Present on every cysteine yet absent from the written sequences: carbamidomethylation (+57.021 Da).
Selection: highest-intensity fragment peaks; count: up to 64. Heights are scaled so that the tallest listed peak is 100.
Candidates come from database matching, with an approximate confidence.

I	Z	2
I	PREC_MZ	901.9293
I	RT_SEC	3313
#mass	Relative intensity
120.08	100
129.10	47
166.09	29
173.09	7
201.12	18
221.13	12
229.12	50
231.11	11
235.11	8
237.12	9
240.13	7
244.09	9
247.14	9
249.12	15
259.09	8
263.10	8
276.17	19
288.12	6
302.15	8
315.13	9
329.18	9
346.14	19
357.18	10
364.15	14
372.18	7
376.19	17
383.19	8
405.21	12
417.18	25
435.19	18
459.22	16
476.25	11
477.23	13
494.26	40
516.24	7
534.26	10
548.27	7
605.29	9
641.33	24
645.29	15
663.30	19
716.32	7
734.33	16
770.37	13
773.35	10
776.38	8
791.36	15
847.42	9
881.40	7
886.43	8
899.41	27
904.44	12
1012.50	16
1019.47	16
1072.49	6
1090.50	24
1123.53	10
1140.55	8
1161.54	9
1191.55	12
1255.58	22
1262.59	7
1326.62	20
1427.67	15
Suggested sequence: IDFTADQIEEFKEAF (99%)
Mods: none; Molecular formula: C83H119N17O28; Cleavages seen: 12 of 14; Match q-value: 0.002; Protein: Myosin light chain 4 (MYL4, P12829); Protein positions: 46-60; Protein's organism: Homo sapiens
Peak identities: y1 +F at 166.09 | y2 +A at 237.12 | y4 +KE at 494.26 | y5 +F at 641.33 | y6 +E at 770.37 | y7 +E at 899.41 | y8 +I at 1012.50 | y9 +Q at 1140.55 | y10 +D at 1255.58 | y11 +A at 1326.62 | y12 +T at 1427.67 | b2 +ID at 229.12 | b3 +F at 376.19 | b4 +T at 477.23 | b5 +A at 548.27 | b6 +D at 663.30 | b7 +Q at 791.36 | b8 +I at 904.44 | y4-18 at 476.25 | y7-18 at 881.40 | y9-17 at 1123.53 | b4-18 at 459.22 | b6-18 at 645.29 | b7-18 at 773.35 | b8-18 at 886.43 | a2 at 201.12 | internal TA at 173.09 | internal FT-28 at 221.13 | internal FT-18 at 231.11 | internal DF-28 at 235.11 | internal DQ at 244.09 | internal FT at 249.12 | internal EE at 259.09 | internal DF at 263.10 | internal FK at 276.17 | internal TAD at 288.12 | internal ADQ at 315.13 | internal KEA at 329.18 | internal DFT-18 at 346.14 | internal DQI at 357.18 | internal DFT at 364.15 | internal IEE at 372.18 | internal EFK at 405.21 | internal DFTA at 435.19 | internal EEFK at 534.26 | immonium F at 120.08

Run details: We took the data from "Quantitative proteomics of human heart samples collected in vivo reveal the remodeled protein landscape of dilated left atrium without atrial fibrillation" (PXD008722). The sample comes from Homo sapiens. The peptides result from digestion with trypsin. Mass spectrometer: Q Exactive. Fragmentation method: HCD.